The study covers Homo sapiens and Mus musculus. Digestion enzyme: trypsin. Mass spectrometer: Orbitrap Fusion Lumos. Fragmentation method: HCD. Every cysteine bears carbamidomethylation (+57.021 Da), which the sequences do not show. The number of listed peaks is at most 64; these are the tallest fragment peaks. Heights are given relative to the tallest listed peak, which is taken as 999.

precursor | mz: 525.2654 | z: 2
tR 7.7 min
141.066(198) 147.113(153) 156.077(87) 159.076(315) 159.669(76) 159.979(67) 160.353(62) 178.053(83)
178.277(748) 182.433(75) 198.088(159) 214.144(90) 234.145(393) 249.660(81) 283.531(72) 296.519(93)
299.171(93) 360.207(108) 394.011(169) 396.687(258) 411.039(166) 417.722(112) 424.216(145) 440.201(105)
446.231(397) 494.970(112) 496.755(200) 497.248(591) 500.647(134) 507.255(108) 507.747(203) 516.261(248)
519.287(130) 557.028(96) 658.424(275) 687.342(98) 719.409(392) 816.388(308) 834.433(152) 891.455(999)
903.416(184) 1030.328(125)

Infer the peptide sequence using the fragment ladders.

For precursor m/z 525.2654 and charge 2+: neutral mass 1048.516 Da.

y series, C-terminal residue first, counted from water plus a proton (19.018):
y1 147.113: +128.095 = K
y2 234.145: +87.032 = S
y4 519.287: +285.142 = perhaps E + R, or V + W (order unknown)
y6 719.409: +200.122 = perhaps L/I + S, or T + V (order unknown)
y7 834.433: +115.024 = D
y8 891.455: +57.022 = G
Going from the last y ion to the whole peptide (MH+): 158.07 = perhaps A + S, or G + T (order unknown)

b-ion ladder, read starting at the N-terminus, from a single proton (1.007):
b2 159.076: +158.069 = perhaps A + S, or G + T (order unknown)
b? 687.342: +528.266 = residues not identified by this step
b? 816.388: +129.046 = E
b? 903.416: +87.028 = S
Between the last b ion and the whole peptide (MH+ - H2O): 128.10 = K

The complement of y 519.287 lies 156.10 from b 687.342: R

Partial sequence: [gap 158.069]GD[gap 200.122]RESK.

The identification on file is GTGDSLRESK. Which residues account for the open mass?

GT accounts for the 158.069 gap (calc. 158.069).
SL accounts for the 200.122 gap (calc. 200.116).
Calculated mass 1048.515 Da; observed 1048.516 Da.

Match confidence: 0.99
Assigned peaks: 141.066 b2-18, 147.113 y1, 159.076 b2, 198.088 b3-18, 234.145 y2, 360.207 y6^2, 417.722 y7^2, 446.231 y8^2, 496.755 y9^2, 516.261 prec-18^2, 519.287 y4, 687.342 b7, 719.409 y6, 816.388 b8, 834.433 y7, 891.455 y8, 903.416 b9